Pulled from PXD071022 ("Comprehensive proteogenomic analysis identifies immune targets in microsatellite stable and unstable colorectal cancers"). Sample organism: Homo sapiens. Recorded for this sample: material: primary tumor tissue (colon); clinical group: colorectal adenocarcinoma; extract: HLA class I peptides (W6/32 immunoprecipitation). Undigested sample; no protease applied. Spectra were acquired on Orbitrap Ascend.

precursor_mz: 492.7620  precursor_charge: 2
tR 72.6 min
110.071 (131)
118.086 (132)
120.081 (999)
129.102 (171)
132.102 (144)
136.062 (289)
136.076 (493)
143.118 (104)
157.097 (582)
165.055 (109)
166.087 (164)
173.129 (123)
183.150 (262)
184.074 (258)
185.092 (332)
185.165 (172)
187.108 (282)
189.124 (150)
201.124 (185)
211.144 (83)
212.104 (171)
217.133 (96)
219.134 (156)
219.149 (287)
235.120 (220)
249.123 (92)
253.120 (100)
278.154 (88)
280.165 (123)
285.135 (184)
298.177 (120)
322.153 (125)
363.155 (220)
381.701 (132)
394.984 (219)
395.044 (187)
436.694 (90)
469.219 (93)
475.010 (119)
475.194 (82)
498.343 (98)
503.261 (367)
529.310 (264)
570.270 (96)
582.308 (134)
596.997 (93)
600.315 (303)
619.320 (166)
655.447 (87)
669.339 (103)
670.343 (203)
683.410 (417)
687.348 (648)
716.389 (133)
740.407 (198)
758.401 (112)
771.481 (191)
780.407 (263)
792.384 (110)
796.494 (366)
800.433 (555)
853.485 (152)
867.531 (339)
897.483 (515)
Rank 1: SPISPHFTV (0.99)
PTMs: none
Calculated monoisotopic mass: 983.5076 Da
Precursor error: +1.8 ppm
Cleavages seen: 8 of 8
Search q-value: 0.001
From protein: Acrosin-binding protein (ACRBP, Q8NEB7)
Position in protein: 151-159
Assigned peaks: 118.086 -> y(1)+ | 219.134 -> y(2)+ | 503.261 -> y(4)+ | 600.315 -> y(5)+ | 687.348 -> y(6)+ | 800.433 -> y(7)+ | 897.483 -> y(8)+ | 185.092 -> b(2)+ | 298.177 -> b(3)+ | 619.320 -> b(6)+ | 201.124 -> y(2)-H2O+ | 582.308 -> y(5)-H2O+ | 669.339 -> y(6)-H2O+ | 280.165 -> b(3)-H2O+ | 157.097 -> a(2)+ | 322.153 -> internal SPH | 469.219 -> internal SPHF | 110.071 -> imm. H | 120.081 -> imm. F